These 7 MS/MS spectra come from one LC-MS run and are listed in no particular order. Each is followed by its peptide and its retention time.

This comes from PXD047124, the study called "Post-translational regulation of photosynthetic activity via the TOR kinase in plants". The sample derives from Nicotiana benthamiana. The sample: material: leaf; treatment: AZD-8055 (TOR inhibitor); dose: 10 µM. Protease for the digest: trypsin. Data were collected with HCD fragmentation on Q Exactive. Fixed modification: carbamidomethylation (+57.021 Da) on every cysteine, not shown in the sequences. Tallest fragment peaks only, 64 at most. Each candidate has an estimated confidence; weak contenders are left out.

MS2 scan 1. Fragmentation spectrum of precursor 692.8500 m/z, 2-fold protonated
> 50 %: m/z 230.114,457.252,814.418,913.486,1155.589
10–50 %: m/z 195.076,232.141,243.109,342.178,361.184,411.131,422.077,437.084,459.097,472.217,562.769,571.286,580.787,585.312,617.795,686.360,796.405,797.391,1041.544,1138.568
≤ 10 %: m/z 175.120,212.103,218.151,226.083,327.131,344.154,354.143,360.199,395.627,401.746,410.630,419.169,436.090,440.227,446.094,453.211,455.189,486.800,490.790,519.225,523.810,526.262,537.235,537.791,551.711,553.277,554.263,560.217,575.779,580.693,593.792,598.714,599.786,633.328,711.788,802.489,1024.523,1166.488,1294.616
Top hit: TQNQVQTQPQGR 99%
Peak labels:
- y1, 175.12
- b2-H2O, 212.10
- b2, 230.11
- y2, 232.14
- int QN, 243.11
- b3-NH3, 327.13
- int NQV, 342.18
- b3, 344.15
- y3, 360.20
- y4-NH3, 440.23
- b4-NH3, 455.19
- y4, 457.25
- b4, 472.22
- b5-H2O, 553.28
- b5-NH3, 554.26
- b5, 571.29
- y5, 585.31
- y11-H2O^2, 633.33
- y6, 686.36
- y7-H2O, 796.41
- y7-NH3, 797.39
- y7, 814.42
- y8, 913.49
- y9-NH3, 1024.52
- y9, 1041.54
- y10-NH3, 1138.57
- y10, 1155.59
Recorded at 10.8 min

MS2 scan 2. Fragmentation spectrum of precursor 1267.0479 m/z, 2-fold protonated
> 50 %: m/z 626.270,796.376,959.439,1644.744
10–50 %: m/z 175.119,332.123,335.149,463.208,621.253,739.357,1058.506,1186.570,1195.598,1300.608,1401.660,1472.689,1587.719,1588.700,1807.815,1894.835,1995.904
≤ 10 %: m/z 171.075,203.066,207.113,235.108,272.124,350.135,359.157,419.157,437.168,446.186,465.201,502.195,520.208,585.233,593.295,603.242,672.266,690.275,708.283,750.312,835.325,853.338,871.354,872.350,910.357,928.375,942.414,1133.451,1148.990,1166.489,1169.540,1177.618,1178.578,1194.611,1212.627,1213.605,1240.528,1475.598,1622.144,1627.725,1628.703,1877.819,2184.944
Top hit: DSFSTTSYGDATNQVYGLYQCR 99%
Peak labels:
- y1, 175.12
- b2, 203.07
- int SF-CO, 207.11
- int SF, 235.11
- b3-H2O, 332.12
- y2, 335.15
- b3, 350.14
- b4-H2O, 419.16
- b4, 437.17
- y3-NH3, 446.19
- y3, 463.21
- b5-H2O, 520.21
- b6-H2O, 621.25
- y4, 626.27
- b7-H2O, 708.28
- y5, 739.36
- y6, 796.38
- b8-H2O, 871.35
- b9-H2O, 928.38
- y7-NH3, 942.41
- y7, 959.44
- y8, 1058.51
- y9-NH3, 1169.54
- y9, 1186.57
- y10, 1300.61
- y11, 1401.66
- y12, 1472.69
- b14, 1475.60
- y13, 1587.72
- y14-NH3, 1627.73
- y14, 1644.74
- y15, 1807.82
- y16-NH3, 1877.82
- y16, 1894.84
- y17, 1995.90
Recorded at 38.4 min

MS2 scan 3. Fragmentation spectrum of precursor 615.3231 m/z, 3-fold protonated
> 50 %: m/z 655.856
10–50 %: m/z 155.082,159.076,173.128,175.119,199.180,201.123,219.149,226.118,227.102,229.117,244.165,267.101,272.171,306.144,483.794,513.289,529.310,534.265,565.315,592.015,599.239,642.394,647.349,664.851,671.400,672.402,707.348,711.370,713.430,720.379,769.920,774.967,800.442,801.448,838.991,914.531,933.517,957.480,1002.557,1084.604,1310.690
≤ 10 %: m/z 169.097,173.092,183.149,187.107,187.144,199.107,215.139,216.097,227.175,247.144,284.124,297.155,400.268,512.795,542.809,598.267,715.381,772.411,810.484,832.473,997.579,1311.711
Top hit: TGFVEPESGNLAIERPK 99%
Peak labels:
- b2, 159.08
- y2, 244.17
- b3, 306.14
- y3, 400.27
- y4, 529.31
- y10^2, 542.81
- y5, 642.39
- y12-NH3^2, 647.35
- y12^2, 655.86
- y13-H2O^2, 711.37
- y6, 713.43
- y13^2, 720.38
- y14^2, 769.92
- y9, 997.58
- y10, 1084.60
Recorded at 27.4 min

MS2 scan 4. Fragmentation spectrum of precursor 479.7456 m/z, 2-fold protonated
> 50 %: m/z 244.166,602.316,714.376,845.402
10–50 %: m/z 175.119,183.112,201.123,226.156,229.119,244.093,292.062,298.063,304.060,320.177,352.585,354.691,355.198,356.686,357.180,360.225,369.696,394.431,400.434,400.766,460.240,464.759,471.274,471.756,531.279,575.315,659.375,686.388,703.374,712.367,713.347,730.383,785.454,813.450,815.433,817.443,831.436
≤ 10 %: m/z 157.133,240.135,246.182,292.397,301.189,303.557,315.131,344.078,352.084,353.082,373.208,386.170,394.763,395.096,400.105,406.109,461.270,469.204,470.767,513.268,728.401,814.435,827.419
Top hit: IDQAASEPK 99%
Peak labels:
- a2, 201.12
- y2-H2O, 226.16
- b2, 229.12
- y2, 244.17
- int DQA, 315.13
- y3-H2O, 355.20
- y7-H2O^2, 356.69
- b3, 357.18
- y3, 373.21
- int DQAA, 386.17
- y4, 460.24
- y5-H2O, 513.27
- y5, 531.28
- y6, 602.32
- y7-H2O, 712.37
- y7-NH3, 713.35
- y8, 845.40
Recorded at 10.9 min

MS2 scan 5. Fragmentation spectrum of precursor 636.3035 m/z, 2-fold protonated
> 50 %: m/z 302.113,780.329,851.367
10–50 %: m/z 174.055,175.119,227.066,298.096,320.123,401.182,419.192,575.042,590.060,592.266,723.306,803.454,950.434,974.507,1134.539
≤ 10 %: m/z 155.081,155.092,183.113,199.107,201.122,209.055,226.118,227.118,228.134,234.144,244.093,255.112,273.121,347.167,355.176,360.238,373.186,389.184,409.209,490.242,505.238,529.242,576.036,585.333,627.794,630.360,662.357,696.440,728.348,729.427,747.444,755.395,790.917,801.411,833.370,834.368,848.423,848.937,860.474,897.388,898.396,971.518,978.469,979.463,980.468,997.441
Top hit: HCNMVLENVR 99%
Peak labels:
- y1, 175.12
- b2, 298.10
- p-NH3^2, 627.79
- y5, 630.36
- y6, 729.43
- y7, 860.47
- y8, 974.51
- y9, 1134.54
Recorded at 21.9 min

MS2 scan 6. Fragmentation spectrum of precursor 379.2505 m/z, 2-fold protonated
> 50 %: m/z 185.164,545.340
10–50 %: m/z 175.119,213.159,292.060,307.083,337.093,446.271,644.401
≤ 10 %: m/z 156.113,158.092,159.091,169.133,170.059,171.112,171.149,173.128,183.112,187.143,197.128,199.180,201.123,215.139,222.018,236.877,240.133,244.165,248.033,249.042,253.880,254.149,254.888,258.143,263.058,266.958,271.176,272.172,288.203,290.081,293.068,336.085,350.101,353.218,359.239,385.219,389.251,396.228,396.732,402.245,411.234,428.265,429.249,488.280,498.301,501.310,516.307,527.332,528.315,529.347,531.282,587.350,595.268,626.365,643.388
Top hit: LVVGTLR 99%
Peak labels:
- y1-NH3, 158.09
- y1, 175.12
- a2, 185.16
- int TL-CO, 187.14
- int TL-H2O, 197.13
- b2, 213.16
- int TL, 215.14
- int VGT-H2O, 240.13
- int VGT, 258.14
- y2-NH3, 271.18
- y2, 288.20
- y3, 389.25
- y4-H2O, 428.27
- y4-NH3, 429.25
- y4, 446.27
- y5-H2O, 527.33
- y5-NH3, 528.32
- y5, 545.34
Recorded at 21.7 min

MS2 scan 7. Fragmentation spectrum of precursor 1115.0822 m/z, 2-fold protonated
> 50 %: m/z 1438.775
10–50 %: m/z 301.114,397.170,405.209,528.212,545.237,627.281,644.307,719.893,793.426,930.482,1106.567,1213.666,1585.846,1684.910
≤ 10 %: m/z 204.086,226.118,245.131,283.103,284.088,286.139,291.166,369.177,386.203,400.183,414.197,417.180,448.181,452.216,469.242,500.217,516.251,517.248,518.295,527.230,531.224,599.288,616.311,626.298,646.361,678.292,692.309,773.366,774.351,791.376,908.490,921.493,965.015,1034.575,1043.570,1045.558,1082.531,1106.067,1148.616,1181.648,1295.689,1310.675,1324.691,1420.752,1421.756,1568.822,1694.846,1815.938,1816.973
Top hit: QGDIMVFPQGLLHFQINSGK 99%
Peak labels:
- int PQ, 226.12
- int IM, 245.13
- b3-H2O, 283.10
- b3-NH3, 284.09
- int GDI, 286.14
- y3, 291.17
- b3, 301.11
- a4, 386.20
- b4-NH3, 397.17
- y4, 405.21
- b4, 414.20
- int GDIM, 417.18
- y5, 518.30
- b5-H2O, 527.23
- b5-NH3, 528.21
- b5, 545.24
- a6, 616.31
- b6-H2O, 626.30
- b6-NH3, 627.28
- b6, 644.31
- y6, 646.36
- y13^2, 719.89
- b7-H2O, 773.37
- b7-NH3, 774.35
- b7, 791.38
- y7, 793.43
- y16^2, 908.49
- y8, 930.48
- y17^2, 965.02
- y9, 1043.57
- p-H2O^2, 1106.07
- p-NH3^2, 1106.57
- y11, 1213.67
- y12-NH3, 1324.69
- y13-H2O, 1420.75
- y13-NH3, 1421.76
- y13, 1438.78
- y14-NH3, 1568.82
- y14, 1585.85
- y15, 1684.91
- b15-NH3, 1694.85
- y16, 1815.94
Recorded at 49.4 min